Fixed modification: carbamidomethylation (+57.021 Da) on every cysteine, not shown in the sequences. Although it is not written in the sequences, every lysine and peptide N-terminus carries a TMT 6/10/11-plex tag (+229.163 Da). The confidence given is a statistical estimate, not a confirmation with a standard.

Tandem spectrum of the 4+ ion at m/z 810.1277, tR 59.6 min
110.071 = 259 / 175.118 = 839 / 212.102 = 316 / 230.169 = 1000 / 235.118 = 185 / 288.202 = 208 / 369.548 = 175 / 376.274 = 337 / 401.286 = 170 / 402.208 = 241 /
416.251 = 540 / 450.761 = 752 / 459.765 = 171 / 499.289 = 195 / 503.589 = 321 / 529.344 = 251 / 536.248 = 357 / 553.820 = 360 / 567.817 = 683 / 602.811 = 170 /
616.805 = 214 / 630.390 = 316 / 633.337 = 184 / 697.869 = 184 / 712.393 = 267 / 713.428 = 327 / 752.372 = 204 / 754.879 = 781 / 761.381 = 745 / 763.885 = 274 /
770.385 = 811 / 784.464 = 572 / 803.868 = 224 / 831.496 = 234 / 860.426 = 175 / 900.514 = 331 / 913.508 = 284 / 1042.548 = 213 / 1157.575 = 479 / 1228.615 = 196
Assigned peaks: 175.12: y1 +R | 288.20: y2 +I | 401.29: y3 +I | 529.34: y4 +Q | 630.39: y5 +T | 831.50: b3 +EKD | 416.25: b3++ | 616.81: b6++ +S(ph)PH | 803.87: b9++ +MQD | 536.25: b9+++ | 713.43: y6-CH4SO | 784.46: y7-CH4SO | 913.51: y8-CH4SO | 1042.55: y9-CH4SO | 1157.58: y10-CH4SO | 1228.62: y11-CH4SO | 900.51: b4-H3PO4 | 450.76: b4-H3PO4++ | 499.29: b5-H3PO4++ | 567.82: b6-H3PO4++ | 633.34: b7-H3PO4++ | 754.88: b9-H3PO4++ | 860.43: b11-H3PO4++ | 212.10: internal-PN | 235.12: internal-PH | 110.07: imm H | 230.17: tag ion
Rank 1: EKDS(ph)PHMQDPNQADEEAM(ox)TQIIR (99%)
Molecular formula: C125[13C]8H216N35[15N]2O50PS2
Explained intensity: 71%
Bond coverage: 8 of 22
Source protein: Nuclear transcription factor Y subunit alpha (NFYA, P23511)
Taxon: Homo sapiens
Residues whose order the peaks leave open: E1-D3, S4-H6, M7-D9, P10-M18

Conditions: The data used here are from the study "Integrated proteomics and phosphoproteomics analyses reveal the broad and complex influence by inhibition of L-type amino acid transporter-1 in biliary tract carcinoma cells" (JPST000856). Organism: Homo sapiens. Experimental condition: strain: HuCCT1; material: biliary tract cancer cells; extract: IMAC phosphopeptide enrichment. Digestion protease: trypsin. Spectrometer: Q Exactive.